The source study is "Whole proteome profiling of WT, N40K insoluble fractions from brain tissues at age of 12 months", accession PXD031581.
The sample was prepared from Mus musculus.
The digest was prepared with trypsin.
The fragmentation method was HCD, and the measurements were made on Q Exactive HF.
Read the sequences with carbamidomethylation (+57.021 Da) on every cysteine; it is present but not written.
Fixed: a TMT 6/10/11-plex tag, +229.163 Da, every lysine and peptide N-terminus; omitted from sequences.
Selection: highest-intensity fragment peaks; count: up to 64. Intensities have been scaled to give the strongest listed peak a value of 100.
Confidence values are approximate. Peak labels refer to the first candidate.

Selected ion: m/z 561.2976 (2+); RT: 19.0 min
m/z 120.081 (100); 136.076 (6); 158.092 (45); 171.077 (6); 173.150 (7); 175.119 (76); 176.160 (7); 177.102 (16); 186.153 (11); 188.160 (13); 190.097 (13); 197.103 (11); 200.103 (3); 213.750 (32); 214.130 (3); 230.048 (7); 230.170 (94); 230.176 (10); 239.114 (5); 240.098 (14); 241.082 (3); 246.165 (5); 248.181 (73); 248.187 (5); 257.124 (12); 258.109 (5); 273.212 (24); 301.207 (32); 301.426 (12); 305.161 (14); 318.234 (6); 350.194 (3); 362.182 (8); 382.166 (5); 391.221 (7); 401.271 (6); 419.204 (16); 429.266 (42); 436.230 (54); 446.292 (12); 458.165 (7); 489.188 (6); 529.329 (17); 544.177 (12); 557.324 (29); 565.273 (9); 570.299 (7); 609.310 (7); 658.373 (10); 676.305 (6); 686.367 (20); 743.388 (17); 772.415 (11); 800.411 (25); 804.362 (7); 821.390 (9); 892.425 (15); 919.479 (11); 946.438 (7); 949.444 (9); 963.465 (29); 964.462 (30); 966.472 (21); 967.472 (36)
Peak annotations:
mz,ion
120.081,Imm-F
158.092,y1-NH3
175.119,y1
230.170,tag ion
240.098,internal QE-H2O
257.124,internal QQ
258.109,internal QE
273.212,a1
301.207,b1
305.161,y2-NH3
362.182,y3-NH3
401.271,a2
419.204,y4-NH3
429.266,b2
436.230,y4
529.329,a3
557.324,b3
565.273,y5
658.373,a4
676.305,y6-NH3
686.367,b4
743.388,b5
772.415,a6
800.411,b6
804.362,y7-NH3
821.390,y7
Putative peptide: AQQEGGFR
Chance of being right: 99%
Modifications: only the fixed ones; Precursor mass error: -1.9 ppm; Cleavages seen: 7 of 7; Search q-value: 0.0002; Measured neutral mass: 1120.581 Da; Stretches of unproven order: none